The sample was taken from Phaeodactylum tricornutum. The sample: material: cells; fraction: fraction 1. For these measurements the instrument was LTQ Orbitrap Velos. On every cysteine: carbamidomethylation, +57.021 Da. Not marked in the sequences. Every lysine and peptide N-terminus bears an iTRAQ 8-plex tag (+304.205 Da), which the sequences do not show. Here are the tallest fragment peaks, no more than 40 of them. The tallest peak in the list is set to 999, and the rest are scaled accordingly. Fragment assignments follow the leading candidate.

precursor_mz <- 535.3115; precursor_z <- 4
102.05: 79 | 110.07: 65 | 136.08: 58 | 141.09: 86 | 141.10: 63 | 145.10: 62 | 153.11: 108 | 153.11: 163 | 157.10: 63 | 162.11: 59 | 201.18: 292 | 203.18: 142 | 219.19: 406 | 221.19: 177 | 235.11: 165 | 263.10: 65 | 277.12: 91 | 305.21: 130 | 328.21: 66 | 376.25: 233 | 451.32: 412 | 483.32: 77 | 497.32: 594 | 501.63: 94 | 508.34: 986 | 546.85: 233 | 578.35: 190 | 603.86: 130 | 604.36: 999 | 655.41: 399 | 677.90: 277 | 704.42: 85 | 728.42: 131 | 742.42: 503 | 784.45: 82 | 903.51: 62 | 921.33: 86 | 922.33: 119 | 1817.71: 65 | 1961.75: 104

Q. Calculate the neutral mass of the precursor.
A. 2137.217 Da = 4 × (m/z − 1.00728).

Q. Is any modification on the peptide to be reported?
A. The answer is no.

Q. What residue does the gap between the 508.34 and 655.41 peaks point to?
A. The spacing comes out at 147.07. That corresponds to phenylalanine (F), residue mass 147.07.

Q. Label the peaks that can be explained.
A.
mz,ion
451.32,y1+
508.34,y2+
655.41,y3+
328.21,y3++
784.45,y4+
376.25,b1+
497.32,b4++
546.85,b5++
604.36,b6++
677.90,b7++
742.42,b8++
235.11,internal DF-CO
263.10,internal DF
277.12,internal FE
704.42,internal GKVD
102.05,immonium E
305.21,tag ion

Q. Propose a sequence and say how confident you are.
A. AQGKVDFEFGK, 99%

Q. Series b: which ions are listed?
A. b1, b4, b5, b6, b7 and b8.

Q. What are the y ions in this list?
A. y1, y2, y3 and y4.

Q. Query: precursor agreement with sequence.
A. The theoretical m/z is 535.3148, which gives an error of -6.1 ppm.

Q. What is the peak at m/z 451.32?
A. It is y1+ at m/z 451.32: the last residue (K), charge 1+.